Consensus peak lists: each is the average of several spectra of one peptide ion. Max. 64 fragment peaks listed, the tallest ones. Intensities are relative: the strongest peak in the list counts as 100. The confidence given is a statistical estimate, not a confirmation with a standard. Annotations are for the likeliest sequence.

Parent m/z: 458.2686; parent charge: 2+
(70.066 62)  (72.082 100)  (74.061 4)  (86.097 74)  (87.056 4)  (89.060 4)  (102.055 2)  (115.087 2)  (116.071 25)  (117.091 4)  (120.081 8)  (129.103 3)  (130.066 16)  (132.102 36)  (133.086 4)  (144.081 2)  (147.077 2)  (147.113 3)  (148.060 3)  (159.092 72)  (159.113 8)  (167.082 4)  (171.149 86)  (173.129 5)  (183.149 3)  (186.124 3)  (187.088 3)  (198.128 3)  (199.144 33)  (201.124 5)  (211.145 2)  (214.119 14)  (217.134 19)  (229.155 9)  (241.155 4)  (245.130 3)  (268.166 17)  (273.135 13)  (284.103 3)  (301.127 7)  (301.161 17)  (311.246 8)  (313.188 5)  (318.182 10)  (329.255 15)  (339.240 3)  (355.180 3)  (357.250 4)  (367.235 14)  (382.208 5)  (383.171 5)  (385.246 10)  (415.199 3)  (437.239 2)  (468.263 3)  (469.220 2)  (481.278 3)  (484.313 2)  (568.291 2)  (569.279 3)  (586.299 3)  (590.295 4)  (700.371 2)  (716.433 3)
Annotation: 132.102 = y1 +L, 318.182 = y2 +W, 199.144 = b2 +VV, 385.246 = b4 +SV, 484.313 = b5 +V, 415.199 = y3-NH3, 700.371 = y6-NH3, 268.166 = b3-H2O, 367.235 = b4-H2O, 171.149 = a2, 357.250 = a4, 186.124 = int. VN-CO, 214.119 = int. VN, 273.135 = int. NW-CO, 301.127 = int. NW, 313.188 = int. VVN, 72.082 = immonium V, 86.097 = immonium L/I, 87.056 = immonium N, 159.092 = immonium W
Putative IDs:
#1 VVSVVNWL	99%
Calculated mass: 914.5226 Da
Backbone bonds with an ion: 5 of 7
Residues the ladder does not order: S3-V4

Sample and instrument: The sample analysed here came from Escherichia coli. Fragmentation method: HCD.